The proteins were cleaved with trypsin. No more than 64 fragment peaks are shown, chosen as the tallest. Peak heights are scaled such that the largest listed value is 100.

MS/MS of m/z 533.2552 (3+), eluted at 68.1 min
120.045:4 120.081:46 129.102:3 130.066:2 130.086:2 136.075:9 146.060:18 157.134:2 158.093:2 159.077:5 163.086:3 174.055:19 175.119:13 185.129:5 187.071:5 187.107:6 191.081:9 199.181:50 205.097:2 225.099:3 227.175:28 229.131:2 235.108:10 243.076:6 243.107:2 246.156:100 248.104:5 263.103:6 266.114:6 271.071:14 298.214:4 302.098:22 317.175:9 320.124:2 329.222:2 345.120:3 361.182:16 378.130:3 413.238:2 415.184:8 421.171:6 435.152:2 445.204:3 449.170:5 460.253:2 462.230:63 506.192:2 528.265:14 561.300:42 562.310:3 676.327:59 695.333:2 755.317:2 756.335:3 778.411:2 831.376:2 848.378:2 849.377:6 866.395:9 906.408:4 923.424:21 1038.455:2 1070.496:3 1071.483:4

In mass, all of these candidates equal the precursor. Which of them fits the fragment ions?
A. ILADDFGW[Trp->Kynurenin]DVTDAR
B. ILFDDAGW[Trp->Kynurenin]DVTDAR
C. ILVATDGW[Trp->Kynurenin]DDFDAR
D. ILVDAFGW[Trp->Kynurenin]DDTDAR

Answer: A (ILADDFGW[Trp->Kynurenin]DVTDAR). Matched ions (b and y): 13 for A, 9 for B, 4 for C and 5 for D.

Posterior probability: 0.90
Labelled peaks: 246.16 -> y2, 462.23 -> y4, 676.33 -> y6, 199.18 -> a2, 120.08 -> immonium F, 561.30 -> y5, 227.18 -> b2, 302.10 -> int(ADD), 923.42 -> y8, 361.18 -> y3, 528.27 -> b5, 175.12 -> y1, 235.11 -> int(DF-28), 866.40 -> y7, 415.18 -> int(LADD), 849.38 -> y7-17, 263.10 -> int(DF), 187.07 -> int(AD), 449.17 -> int(ADDF), 185.13 -> int(LA), 159.08 -> int(AD-28), 248.10 -> int(GW[Trp->Kynurenin]), 906.41 -> y8-17, 298.21 -> b3, 378.13 -> int(DDF), 445.20 -> y4-17, 1070.50 -> y9, 413.24 -> b4, 158.09 -> y1-17, 157.13 -> int(LA-28), 848.38 -> y7-18, 205.10 -> int(FG), 435.15 -> int(DDFG), 229.13 -> y2-17, 320.12 -> int(DFG)